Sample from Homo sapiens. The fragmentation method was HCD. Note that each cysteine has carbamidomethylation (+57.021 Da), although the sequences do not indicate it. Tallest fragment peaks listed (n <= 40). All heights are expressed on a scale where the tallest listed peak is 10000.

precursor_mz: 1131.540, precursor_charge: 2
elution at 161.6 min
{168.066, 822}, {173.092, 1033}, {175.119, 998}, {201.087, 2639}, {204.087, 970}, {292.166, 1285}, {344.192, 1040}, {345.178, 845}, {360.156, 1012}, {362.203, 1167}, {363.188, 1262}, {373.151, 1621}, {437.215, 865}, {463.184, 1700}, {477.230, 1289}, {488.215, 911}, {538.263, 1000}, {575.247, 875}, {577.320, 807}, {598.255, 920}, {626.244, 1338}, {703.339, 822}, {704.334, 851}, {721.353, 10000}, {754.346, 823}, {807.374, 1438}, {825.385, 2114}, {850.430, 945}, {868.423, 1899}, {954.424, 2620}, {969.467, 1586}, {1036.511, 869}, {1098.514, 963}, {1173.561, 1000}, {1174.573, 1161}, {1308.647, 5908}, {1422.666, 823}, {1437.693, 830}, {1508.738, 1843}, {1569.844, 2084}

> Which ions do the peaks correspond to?
173.092 [a2], 201.087 [b2], 292.166 [YK internal], 344.192 [y3-H2O], 345.178 [y3-NH3], 360.156 [PFD internal], 362.203 [y3], 463.184 [b4], 477.230 [y4], 488.215 [PFDQ internal], 575.247 [PFDQS internal], 598.255 [a5], 626.244 [b5], 703.339 [y6-H2O], 704.334 [y6-NH3], 721.353 [y6], 754.346 [b6], 807.374 [b7-H2O], 825.385 [b7], 868.423 [y7], 954.424 [b8], 969.467 [y8], 1098.514 [y9], 1308.647 [y11], 1437.693 [y12], 1508.738 [y13]

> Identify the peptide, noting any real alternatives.
1. AEFDYKAEPLETFPFDQSK (99%)

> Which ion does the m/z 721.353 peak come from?
That peak, m/z 721.353, is y6: the last 6 residues (PFDQSK), charge 1+.